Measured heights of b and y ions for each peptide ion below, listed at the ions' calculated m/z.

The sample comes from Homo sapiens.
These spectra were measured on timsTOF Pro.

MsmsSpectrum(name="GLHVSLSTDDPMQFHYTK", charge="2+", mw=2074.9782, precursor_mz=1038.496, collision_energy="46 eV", ms2=[(308.172, 999, "b3"), (407.240, 298, "b4"), (411.224, 686, "y3"), (494.272, 440, "b5"), (548.283, 82, "y4"), (695.351, 432, "y5"), (1025.490, 395, "b10"), (1051.503, 485, "y8"), (1253.583, 634, "b12"), (1381.642, 462, "b13")])

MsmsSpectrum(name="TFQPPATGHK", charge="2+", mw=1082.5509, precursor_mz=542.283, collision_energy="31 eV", ms2=[(442.241, 489, "y4"), (513.278, 695, "y5"), (610.331, 422, "y6"), (707.383, 999, "y7"), (800.394, 273, "b8"), (835.442, 242, "y8")])

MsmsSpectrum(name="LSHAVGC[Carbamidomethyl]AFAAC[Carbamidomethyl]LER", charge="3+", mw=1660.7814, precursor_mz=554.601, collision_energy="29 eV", ms2=[(304.162, 445, "y2"), (338.182, 197, "b3"), (360.179, 63, "y6 2+"), (409.219, 313, "b4"), (417.246, 285, "y3"), (469.232, 304, "y8 2+"), (508.288, 391, "b5"), (565.309, 448, "b6"), (577.276, 410, "y4"), (648.313, 739, "y5"), (719.350, 811, "y6"), (725.340, 999, "b7"), (796.377, 363, "b8"), (866.419, 225, "y7"), (937.456, 200, "y8"), (943.445, 385, "b9"), (1085.520, 166, "b11")])